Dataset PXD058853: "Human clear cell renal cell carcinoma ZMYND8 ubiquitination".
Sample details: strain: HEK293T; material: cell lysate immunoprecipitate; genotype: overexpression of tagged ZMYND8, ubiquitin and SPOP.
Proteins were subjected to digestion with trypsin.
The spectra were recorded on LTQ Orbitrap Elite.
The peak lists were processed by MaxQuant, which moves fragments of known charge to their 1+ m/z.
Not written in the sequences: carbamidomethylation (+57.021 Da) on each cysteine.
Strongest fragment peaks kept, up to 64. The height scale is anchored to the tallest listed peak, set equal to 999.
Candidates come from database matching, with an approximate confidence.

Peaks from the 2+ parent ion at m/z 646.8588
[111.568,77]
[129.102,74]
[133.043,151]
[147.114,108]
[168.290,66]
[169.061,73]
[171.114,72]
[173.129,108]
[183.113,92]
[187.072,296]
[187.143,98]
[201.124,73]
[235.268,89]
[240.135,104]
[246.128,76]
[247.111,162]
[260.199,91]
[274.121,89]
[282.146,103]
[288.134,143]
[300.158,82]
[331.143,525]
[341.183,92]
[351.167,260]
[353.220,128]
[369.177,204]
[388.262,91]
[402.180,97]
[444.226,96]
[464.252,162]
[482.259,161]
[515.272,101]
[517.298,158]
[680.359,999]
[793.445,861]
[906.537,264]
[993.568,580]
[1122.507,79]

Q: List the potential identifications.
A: EGLSLIYEQLK
Match confidence: 99%
Other candidates: n/a

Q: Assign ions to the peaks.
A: {"147.114": "y1", "260.199": "y2", "388.262": "y3", "517.298": "y4", "680.359": "y5", "793.445": "y6", "906.537": "y7", "993.568": "y8", "187.072": "b2", "300.158": "b3", "129.102": "y1-H2O", "169.061": "b2-H2O", "282.146": "b3-H2O", "369.177": "b4-H2O", "482.259": "b5-H2O", "171.114": "GL internal", "173.129": "LS-CO internal", "183.113": "LS-H2O internal", "201.124": "LS internal"}

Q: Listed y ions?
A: y1, y2, y3, y4, y5, y6, y7 and y8.

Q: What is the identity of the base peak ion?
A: The ion y5 accounts for m/z 680.359: the last 5 residues (YEQLK), charge 1+.